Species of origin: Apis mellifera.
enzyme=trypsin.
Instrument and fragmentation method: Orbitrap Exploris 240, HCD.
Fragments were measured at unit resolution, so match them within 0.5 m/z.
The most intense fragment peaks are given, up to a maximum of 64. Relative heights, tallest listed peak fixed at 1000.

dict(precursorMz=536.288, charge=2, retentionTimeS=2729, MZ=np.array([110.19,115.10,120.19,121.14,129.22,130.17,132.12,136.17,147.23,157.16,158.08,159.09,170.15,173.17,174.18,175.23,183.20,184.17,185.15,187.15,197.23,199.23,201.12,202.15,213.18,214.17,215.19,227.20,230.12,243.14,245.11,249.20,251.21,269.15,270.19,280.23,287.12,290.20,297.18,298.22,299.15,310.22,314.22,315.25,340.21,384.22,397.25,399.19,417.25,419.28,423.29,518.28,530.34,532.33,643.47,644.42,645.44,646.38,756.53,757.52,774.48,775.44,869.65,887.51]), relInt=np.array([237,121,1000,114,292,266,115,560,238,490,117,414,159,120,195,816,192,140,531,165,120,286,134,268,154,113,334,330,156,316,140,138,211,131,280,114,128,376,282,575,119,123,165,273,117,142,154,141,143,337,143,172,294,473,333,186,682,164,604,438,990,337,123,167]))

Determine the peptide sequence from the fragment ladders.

With a charge of 2+, the precursor at m/z 536.288 amounts to 1070.561 Da as a neutral molecule.

y series, C-terminal residue first, counted from water plus a proton (19.018):
y1 175.23: +156.21 = R
y2 290.20: +114.97 = D
y3 419.28: +129.08 = E
y4 532.33: +113.05 = L/I
y5 645.44: +113.11 = L/I
y6 774.48: +129.04 = E
y7 887.51: +113.03 = L/I
Last y ion to MH+: 184.06 = a gap (could be A + L/I, or P + S, in either order)

Start at 1.007 (a proton) and follow the b series from the N-terminus:
b2 185.15: +184.14 = a gap (could be A + L/I, or P + S, in either order)
b3 298.22: +113.07 = L/I

Partial sequence: [184.14 Da]LELLEDR. Any L could be I.

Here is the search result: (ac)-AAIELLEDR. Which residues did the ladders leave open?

The gap of 184.14 is (ac)-AA, calculated 184.085.
The peptide's calculated mass is 1070.561 Da.

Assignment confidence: 0.99
Labelled peaks: y1 at 175.23, y2 at 290.20, y3 at 419.28, y4 at 532.33, y5 at 645.44, y6 at 774.48, y7 at 887.51, b2 at 185.15, b3 at 298.22, b3-H2O at 280.23, a2 at 157.16, a3 at 270.19, y5 isotope at 646.38, y6 isotope at 775.44